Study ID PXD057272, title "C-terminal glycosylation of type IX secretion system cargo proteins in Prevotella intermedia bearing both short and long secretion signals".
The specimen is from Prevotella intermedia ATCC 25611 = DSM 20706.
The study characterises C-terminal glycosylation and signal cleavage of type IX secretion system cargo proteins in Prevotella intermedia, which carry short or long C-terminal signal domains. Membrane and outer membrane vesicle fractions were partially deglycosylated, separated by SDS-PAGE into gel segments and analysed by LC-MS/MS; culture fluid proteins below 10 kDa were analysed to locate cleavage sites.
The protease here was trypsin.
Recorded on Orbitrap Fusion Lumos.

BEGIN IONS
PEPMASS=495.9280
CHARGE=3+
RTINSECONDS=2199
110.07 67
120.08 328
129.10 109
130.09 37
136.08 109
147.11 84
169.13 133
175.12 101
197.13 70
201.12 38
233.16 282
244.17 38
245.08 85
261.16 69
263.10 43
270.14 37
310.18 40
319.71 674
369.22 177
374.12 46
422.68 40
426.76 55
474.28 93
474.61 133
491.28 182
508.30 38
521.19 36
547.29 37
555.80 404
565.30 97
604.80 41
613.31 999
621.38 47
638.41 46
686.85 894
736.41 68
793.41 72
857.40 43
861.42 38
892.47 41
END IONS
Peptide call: IFDEEVDLRPPR [near certain]
Mods: none | Explained intensity: 77% | Backbone bonds with an ion: 8 of 11 | Precursor neutral mass: 1484.762 Da | Order not fixed by the main ion series: V6-D7, L8-R9
Peak annotations:
Imm-F 120.08
y1 175.12
a2 233.16
internal-DE 245.08
b2 261.16
internal-FD 263.10
y5^2 319.71
y3 369.22
internal-DEE 374.12
y7^2 426.76
y8^2 491.28
y4-17 508.30
internal-FDEE 521.19
y9^2 555.80
y10-17^2 604.80
y10^2 613.31
y5-17 621.38
y5 638.41
y11^2 686.85
y6-17 736.41